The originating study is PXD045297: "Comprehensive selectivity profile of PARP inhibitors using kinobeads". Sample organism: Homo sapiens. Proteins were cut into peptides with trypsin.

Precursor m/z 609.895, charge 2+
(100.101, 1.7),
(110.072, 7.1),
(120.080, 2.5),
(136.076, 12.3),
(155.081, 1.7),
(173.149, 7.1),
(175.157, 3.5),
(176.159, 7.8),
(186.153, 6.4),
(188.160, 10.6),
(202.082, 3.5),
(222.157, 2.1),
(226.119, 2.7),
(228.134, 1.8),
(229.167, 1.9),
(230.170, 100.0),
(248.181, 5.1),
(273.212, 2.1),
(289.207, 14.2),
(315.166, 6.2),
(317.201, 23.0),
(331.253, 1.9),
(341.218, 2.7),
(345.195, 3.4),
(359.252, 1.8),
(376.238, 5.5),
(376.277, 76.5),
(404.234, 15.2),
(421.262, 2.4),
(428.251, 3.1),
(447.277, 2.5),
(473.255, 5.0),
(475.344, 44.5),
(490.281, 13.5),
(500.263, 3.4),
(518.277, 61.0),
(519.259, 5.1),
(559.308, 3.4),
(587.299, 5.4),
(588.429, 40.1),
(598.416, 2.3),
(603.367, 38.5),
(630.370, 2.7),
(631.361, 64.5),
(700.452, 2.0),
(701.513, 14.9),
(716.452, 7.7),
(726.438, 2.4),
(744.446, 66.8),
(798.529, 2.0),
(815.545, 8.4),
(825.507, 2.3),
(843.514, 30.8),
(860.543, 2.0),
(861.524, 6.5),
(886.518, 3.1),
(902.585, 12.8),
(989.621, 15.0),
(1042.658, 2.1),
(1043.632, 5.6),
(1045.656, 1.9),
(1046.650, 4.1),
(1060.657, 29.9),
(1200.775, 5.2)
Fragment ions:
y_1 376.277
y_2 475.344
y_3 588.429
y_4 701.513
y_6 902.585
b_1 317.201
b_2 404.234
b_3 518.277
b_4 631.361
b_5 744.446
b_6 843.514
y_1-NH3 359.252
y_5-NH3 798.529
b_3-H2O 500.263
b_5-H2O 726.438
b_6-H2O 825.507
a_1 289.207
a_2 376.238
a_3 490.281
a_4 603.367
a_5 716.452
int(SN) 202.082
int(NI) 228.134
int(SNI) 315.166
int(NIL) 341.218
int(SNIL) 428.251
intact tag 230.170
Suggested sequence: (+229.16)-SSNILVK(+229.16), 98%
PTMs: a TMT 6/10/11-plex tag on the N-terminus and a TMT 6/10/11-plex tag on K7
Molecular formula: C49[13C]8H101N11[15N]2O15
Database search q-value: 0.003
Taxon: Homo sapiens
Precursor neutral mass: 1217.775 Da